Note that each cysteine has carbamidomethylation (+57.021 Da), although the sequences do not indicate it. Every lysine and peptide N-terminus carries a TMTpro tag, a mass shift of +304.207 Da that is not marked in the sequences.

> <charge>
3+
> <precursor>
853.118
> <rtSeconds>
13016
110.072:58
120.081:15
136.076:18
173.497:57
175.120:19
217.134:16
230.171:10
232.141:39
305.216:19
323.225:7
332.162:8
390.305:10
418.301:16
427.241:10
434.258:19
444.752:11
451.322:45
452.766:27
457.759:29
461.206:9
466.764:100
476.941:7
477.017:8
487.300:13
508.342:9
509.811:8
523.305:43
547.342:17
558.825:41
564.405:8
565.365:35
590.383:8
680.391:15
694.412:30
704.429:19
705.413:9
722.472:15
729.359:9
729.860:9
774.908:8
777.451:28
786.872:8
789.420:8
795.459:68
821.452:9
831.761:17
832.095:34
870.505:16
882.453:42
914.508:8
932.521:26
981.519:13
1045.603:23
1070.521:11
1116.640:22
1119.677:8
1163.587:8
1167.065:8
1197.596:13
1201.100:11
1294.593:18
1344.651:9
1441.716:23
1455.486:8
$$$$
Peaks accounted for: 451.322 is y(1)+ +K; 508.342 is y(2)+ +G; 565.365 is y(3)+ +G; 680.391 is y(4)+ +D; 882.453 is y(6)+ +SD; 981.519 is y(7)+ +V; 1197.596 is y(9)+ +SE; 1441.716 is y(11)+ +PF; 434.258 is b(1)+ +E; 547.342 is b(2)+ +I; 694.412 is b(3)+ +F; 795.459 is b(4)+ +T; 932.521 is b(5)+ +H; 466.764 is b(5)++; 1045.603 is b(6)+ +L; 523.305 is b(6)++; 1116.640 is b(7)+ +A; 558.825 is b(7)++; 777.451 is b(4)-H2O+; 914.508 is b(5)-H2O+; 457.759 is b(5)-H2O++; 332.162 is int PFS; 461.206 is int PFSE; 110.072 is imm. H; 120.081 is imm. F; 305.216 is intact tag
Proposed sequence: EIFTHLAPFSEVSDDGGK, probability 99%
Mods: only the fixed ones; Share of listed intensity explained: 59%; Bond coverage: 14 of 17; From protein: DENN domain-containing protein 10 (Dennd10, Q9D8N2); Residues: 307-324; Residues the ladder does not order: P8-F9, S10-E11, S13-D14

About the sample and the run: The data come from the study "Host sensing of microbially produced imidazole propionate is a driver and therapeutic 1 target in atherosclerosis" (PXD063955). Derived from Mus musculus. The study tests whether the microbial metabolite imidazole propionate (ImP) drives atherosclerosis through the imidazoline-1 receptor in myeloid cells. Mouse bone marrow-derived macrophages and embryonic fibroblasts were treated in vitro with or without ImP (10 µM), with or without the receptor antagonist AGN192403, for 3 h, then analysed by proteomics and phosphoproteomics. Proteins were cut into peptides with trypsin. The fragmentation method was HCD, and the measurements were made on Orbitrap Fusion.